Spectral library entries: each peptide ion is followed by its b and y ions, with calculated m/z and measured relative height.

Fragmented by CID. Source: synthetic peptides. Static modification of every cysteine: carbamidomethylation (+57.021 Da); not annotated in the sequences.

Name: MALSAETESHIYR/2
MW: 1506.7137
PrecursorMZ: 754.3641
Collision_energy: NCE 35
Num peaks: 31
316.169 12 b3
338.182 29 y2
402.704 2 y6 2+
403.201 7 b4
451.266 24 y3
453.227 3 y7 2+
474.238 6 b5
517.749 6 y8 2+
529.235 1 b10 2+
553.267 17 y9 2+
585.777 7 b11 2+
588.325 45 y4
596.783 45 y10 2+
603.281 7 b6
653.325 65 y11 2+
667.308 1 b12 2+
675.357 67 y5
688.844 35 y12 2+
704.328 5 b7
804.400 49 y6
833.371 5 b8
905.448 100 y7
920.403 4 b9
1034.490 93 y8
1057.462 15 b10
1105.527 58 y9
1170.546 30 b11
1192.559 63 y10
1305.643 12 y11
1333.609 14 b12
1376.680 2 y12

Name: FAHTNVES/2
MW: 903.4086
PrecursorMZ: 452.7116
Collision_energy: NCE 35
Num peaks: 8
229.113 1 b4 2+
235.092 6 y2
335.669 5 b6 2+
356.172 1 b3
400.190 100 b7 2+
571.262 4 b5
670.331 27 b6
799.373 42 b7

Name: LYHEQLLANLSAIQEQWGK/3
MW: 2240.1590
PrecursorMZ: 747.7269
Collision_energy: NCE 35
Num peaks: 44
272.132 4 b4 2+
388.190 5 y6 2+
390.214 42 y3
444.732 14 y7 2+
449.245 2 b7 2+
480.251 4 y8 2+
484.764 3 b8 2+
518.272 26 y4
523.767 16 y9 2+
541.785 20 b9 2+
543.256 2 b4
580.309 5 y10 2+
598.327 56 b10 2+
637.330 4 y11 2+
641.843 41 b11 2+
647.315 49 y5
672.849 5 y12 2+
677.362 66 b12 2+
729.391 15 y13 2+
733.904 42 b13 2+
775.373 75 y6
784.399 5 b6
785.933 4 y14 2+
797.933 40 b14 2+
849.962 1 y15 2+
862.454 38 b15 2+
888.457 56 y7
897.483 8 b7
914.484 2 y16 2+
926.484 78 b16 2+
959.495 35 y8
968.520 8 b8
983.013 5 y17 2+
1019.523 100 b17 2+
1046.526 47 y9
1048.034 34 b18 2+
1064.545 3 y18 2+
1082.563 13 b9
1159.611 2 y10
1195.647 9 b10
1273.654 2 y11
1282.679 2 b11
1353.716 5 b12
1466.800 4 b13

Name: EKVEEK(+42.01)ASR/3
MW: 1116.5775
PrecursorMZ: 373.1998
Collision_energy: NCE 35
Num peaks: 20
129.576 2 b2 2+
167.098 6 y3 2+
175.119 4 y1
243.632 2 b4 2+
252.150 28 y4 2+
258.145 4 b2
262.151 42 y2
308.153 6 b5 2+
316.672 16 y5 2+
333.188 100 y3
357.213 2 b3
381.193 2 y6 2+
393.206 2 b6 2+
428.724 6 b7 2+
430.727 7 y7 2+
472.240 1 b8 2+
494.775 2 y8 2+
503.294 10 y4
615.298 7 b5
632.336 1 y5

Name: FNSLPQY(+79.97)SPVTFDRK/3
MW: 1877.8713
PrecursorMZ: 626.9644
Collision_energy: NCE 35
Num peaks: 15
262.119 6 b2
303.214 3 y2
349.151 3 b3
418.241 1 y3
431.743 2 y7 2+
462.235 3 b4
565.309 2 y4
596.774 2 y9 2+
660.803 2 y10 2+
666.357 2 y5
709.329 100 y11 2+
765.871 12 y12 2+
809.387 18 y13 2+
862.478 1 y7
866.409 3 y14 2+

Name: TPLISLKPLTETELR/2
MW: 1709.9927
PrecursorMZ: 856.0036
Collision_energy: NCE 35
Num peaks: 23
288.203 5 y2
312.192 7 b3
425.276 7 b4
512.308 4 b5
518.293 5 y4
543.811 2 y9 2+
597.361 4 b11 2+
625.392 7 b6
643.869 4 y11 2+
647.336 2 y5
700.411 12 y12 2+
748.384 3 y6
753.487 13 b7
756.953 8 y13 2+
805.480 5 y14 2+
958.520 100 y8
963.624 1 b9
1086.615 30 y9
1193.714 3 b11
1199.699 9 y10
1286.731 25 y11
1399.816 5 y12
1423.804 4 b13

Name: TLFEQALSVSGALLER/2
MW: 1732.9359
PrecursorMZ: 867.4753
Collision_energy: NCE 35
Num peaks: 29
304.162 5 y2
362.207 1 b3
417.246 16 y3
491.250 3 b4
530.330 19 y4
601.367 14 y5
619.309 5 b5
658.388 54 y6
686.875 1 y13 2+
690.346 12 b6
745.420 100 y7
760.409 10 y14 2+
803.430 27 b7
816.951 1 y15 2+
844.489 34 y8
890.462 8 b8
931.521 63 y9
989.530 14 b9
1044.605 30 y10
1076.562 17 b10
1115.642 22 y11
1133.584 2 b11
1204.621 9 b12
1243.700 9 y12
1317.705 9 b13
1372.743 4 y13
1430.789 5 b14
1519.812 2 y14
1559.832 4 b15